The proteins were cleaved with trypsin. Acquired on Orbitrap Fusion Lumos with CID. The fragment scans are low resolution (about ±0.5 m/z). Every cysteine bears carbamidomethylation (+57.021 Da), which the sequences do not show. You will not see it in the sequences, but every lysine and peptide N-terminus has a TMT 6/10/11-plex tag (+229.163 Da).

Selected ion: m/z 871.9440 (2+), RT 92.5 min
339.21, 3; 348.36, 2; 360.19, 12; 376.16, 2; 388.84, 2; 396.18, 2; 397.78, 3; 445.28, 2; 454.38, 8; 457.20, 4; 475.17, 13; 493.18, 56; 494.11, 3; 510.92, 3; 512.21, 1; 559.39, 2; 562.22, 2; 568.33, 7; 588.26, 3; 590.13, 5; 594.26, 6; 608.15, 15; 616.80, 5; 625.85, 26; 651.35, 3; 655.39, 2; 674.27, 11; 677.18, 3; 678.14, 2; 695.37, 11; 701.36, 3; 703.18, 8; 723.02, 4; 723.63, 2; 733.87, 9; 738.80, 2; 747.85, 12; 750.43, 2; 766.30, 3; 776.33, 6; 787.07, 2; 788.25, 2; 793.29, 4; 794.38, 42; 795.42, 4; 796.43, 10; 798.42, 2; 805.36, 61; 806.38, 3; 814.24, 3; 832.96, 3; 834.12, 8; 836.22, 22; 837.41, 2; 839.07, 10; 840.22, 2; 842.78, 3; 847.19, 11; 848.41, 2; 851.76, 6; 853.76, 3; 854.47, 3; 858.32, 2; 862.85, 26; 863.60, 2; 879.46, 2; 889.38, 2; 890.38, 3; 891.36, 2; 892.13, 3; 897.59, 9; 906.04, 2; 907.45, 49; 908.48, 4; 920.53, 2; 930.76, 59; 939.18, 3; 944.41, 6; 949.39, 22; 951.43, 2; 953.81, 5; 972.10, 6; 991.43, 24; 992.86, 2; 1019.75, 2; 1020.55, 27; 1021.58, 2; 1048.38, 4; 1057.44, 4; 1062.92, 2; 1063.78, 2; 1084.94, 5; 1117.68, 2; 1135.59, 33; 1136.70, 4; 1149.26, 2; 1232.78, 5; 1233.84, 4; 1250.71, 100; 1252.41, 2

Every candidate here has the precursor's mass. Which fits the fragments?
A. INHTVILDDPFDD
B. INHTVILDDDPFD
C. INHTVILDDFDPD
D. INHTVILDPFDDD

A - INHTVILDDPFDD. b and y ion matches: 23 for A, 20 for B, 20 for C and 20 for D.

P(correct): 0.99
Fragment matches:
1250.71 b9+
805.36 b12++
493.18 y4+
907.45 b6+
794.38 b5+
1135.59 b8+
1020.55 b7+
625.85 b9++
862.85 p-H2O++
836.22 y7+
949.39 y8+
608.15 y5+
475.17 y4-H2O+
747.85 b11++
674.27 b10++
695.37 b4+
454.38 b6++
594.26 b3+
776.33 b5-H2O+
590.13 y5-H2O+
1048.38 y9+
457.20 b2+
908.48 b6+ isotope
795.42 b5+ isotope
1136.70 b8+ isotope
494.11 y4+ isotope
890.38 b6-NH3+
1021.58 b7+ isotope
396.18 y3+
1117.68 b8-H2O+
837.41 y7+ isotope